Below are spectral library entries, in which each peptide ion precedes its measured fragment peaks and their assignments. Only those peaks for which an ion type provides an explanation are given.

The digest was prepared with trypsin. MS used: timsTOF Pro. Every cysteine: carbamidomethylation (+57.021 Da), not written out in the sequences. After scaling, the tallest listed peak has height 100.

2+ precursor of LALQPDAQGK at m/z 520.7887
284.120 11 internal PDA
315.163 9 y3-NH3+
332.197 4 y3+
363.179 1 y7-H2O++
386.202 1 y4-NH3+
403.229 18 y4+
412.181 21 internal QPDA
469.202 2 internal PDAQG
501.225 3 y5-NH3+
518.253 14 y5+
615.307 100 y6+
743.363 5 y7+
856.450 5 y8+
927.484 2 y9+
Estimated confidence: 99%

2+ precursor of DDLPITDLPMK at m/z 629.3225
211.142 3 internal LP
229.100 1 internal PM
231.060 2 b2+
312.192 4 internal PIT
344.141 2 b3+
357.191 3 y3-H2O+
375.204 15 y3+
427.216 27 internal PITD
441.196 3 b4+
470.274 1 y4-H2O+
488.285 9 y4+
540.300 26 internal PITDL
603.311 3 y5+
637.350 2 internal PITDLP
686.348 4 y6-H2O+
704.362 57 y6+
817.445 20 y7+
896.484 11 y8-H2O+
914.496 100 y8+
Estimated confidence: 99%

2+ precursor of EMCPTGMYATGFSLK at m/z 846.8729
347.224 8 y3+
393.124 4 a3+
403.108 20 b3-H2O+
421.121 6 b3+
494.297 2 y4+
550.232 3 internal PTGMY
551.317 9 y5+
588.290 2 y11++
627.814 2 y12-H2O++
652.366 12 y6+
658.226 3 b6-H2O+
676.238 8 b6+
723.402 14 y7+
886.465 32 y8+
970.339 2 b8+
1017.509 7 y9+
1074.527 29 y10+
1175.577 14 y11+
1272.625 100 y12+
1414.651 12 y13-H2O+
1432.657 63 y13+
Estimated confidence: 99%

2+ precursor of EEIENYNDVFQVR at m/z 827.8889
231.094 7 a2+
241.079 5 b2-H2O+
259.091 29 b2+
354.162 6 b3-H2O+
372.172 6 b3+
402.242 19 y3+
483.208 9 b4-H2O+
501.221 18 b4+
520.237 4 internal IENY
532.288 9 y4-NH3+
549.312 65 y4+
569.272 6 y9-NH3++
597.256 5 b5-H2O+
598.239 14 b5-NH3+
631.353 6 y5-NH3+
648.379 36 y5+
690.330 4 y11-NH3++
760.317 10 b6-H2O+
761.304 15 b6-NH3+
763.367 5 y12++
763.409 68 y6+
818.886 7 parent-H2O++
859.441 5 y7-H2O+
877.449 100 y7+
1040.515 71 y8+
1137.525 15 y9-NH3+
1154.557 64 y9+
1265.594 4 y10-H2O+
1266.576 10 y10-NH3+
1283.599 45 y10+
Estimated confidence: 99%